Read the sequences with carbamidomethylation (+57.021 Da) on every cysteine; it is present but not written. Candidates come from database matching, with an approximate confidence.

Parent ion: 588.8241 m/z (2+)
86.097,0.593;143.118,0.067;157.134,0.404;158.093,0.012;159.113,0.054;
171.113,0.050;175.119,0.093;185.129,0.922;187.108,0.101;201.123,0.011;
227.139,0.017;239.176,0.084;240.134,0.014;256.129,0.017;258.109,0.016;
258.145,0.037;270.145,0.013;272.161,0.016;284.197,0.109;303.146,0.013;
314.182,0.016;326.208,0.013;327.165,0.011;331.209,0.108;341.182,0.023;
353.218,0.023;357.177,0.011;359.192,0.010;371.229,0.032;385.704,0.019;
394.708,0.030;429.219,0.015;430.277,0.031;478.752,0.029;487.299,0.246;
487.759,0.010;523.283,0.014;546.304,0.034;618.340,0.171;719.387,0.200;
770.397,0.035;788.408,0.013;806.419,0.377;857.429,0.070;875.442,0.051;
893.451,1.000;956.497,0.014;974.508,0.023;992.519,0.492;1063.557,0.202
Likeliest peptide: IAVSSTMGVGVR, secure, 99%
Modified residues: none
Formula: C49H89N15O16S
Monoisotopic mass: 1175.6332 Da
Matched intensity: 92%
Backbone bonds with an ion: 10 of 11
Source protein: Large ribosomal subunit protein uL1 (rplA, Q0K603)
Protein's organism: Cupriavidus necator
Order taken from the database: G10-V11
Annotation:
86.097,0.593 (imm. L/I);143.118,0.067 (AV-CO internal);157.134,0.404 (a2);158.093,0.012 (y1-NH3);159.113,0.054 (VS-CO internal);
171.113,0.050 (AV internal);175.119,0.093 (y1);185.129,0.922 (b2);187.108,0.101 (VS internal);201.123,0.011 (unassigned);
227.139,0.017 (unassigned);239.176,0.084 (unassigned);240.134,0.014 (AVS-H2O internal);256.129,0.017 (unassigned);258.109,0.016 (unassigned);
258.145,0.037 (AVS internal);270.145,0.013 (unassigned);272.161,0.016 (unassigned);284.197,0.109 (b3);303.146,0.013 (unassigned);
314.182,0.016 (y3-NH3);326.208,0.013 (unassigned);327.165,0.011 (unassigned);331.209,0.108 (y3);341.182,0.023 (unassigned);
353.218,0.023 (b4-H2O);357.177,0.011 (unassigned);359.192,0.010 (unassigned);371.229,0.032 (b4);385.704,0.019 (unassigned);
394.708,0.030 (y8-H2O++);429.219,0.015 (unassigned);430.277,0.031 (y4);478.752,0.029 (unassigned);487.299,0.246 (y5);
487.759,0.010 (y10-H2O++);523.283,0.014 (unassigned);546.304,0.034 (unassigned);618.340,0.171 (y6);719.387,0.200 (y7);
770.397,0.035 (unassigned);788.408,0.013 (y8-H2O);806.419,0.377 (y8);857.429,0.070 (unassigned);875.442,0.051 (y9-H2O);
893.451,1.000 (y9);956.497,0.014 (unassigned);974.508,0.023 (y10-H2O);992.519,0.492 (y10);1063.557,0.202 (y11)

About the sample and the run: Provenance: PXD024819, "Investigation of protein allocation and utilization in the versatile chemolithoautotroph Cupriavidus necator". The origin of the sample is Cupriavidus necator H16. The study asks how the chemolithoautotroph Cupriavidus necator H16 allocates its proteome across growth conditions. Cells were grown in chemostats limited by fructose, formate, succinate or ammonium, with the dilution (growth) rate raised stepwise from 0.05 to 0.25 per hour. Steady-state proteomes were quantified label-free and used to constrain a resource balance analysis model. Enzymatic digestion was performed using trypsin. Tandem mass spectra were obtained on Q Exactive HF by means of HCD fragmentation.